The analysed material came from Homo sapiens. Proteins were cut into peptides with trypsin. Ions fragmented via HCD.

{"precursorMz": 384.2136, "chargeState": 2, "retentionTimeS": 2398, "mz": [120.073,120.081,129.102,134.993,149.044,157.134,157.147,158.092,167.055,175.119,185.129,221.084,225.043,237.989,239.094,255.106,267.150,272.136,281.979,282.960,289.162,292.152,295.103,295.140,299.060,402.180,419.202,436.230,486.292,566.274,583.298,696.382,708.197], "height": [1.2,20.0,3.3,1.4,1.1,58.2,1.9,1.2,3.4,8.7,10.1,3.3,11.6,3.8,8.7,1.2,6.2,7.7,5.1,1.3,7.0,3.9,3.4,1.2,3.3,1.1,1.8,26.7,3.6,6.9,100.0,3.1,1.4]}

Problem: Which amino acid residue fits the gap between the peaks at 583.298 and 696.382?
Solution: Peak-to-peak difference 113.084; matches leucine or isoleucine (L/I), residue mass 113.084.

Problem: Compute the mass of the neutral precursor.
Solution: Subtract 1.00728 from the m/z and multiply the result by 2: 766.413 Da.

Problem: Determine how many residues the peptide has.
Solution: 6 residues in total.

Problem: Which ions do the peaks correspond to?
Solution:
mz,ion
120.08,immonium F
157.13,a2
158.09,y1-NH3
175.12,y1
185.13,b2
272.14,y2-NH3
289.16,y2
292.15,y4++
419.20,y3-NH3
436.23,y3
566.27,y4-NH3
583.30,y4
696.38,y5

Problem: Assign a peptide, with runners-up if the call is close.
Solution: AIFFNR
How sure: confident, 99%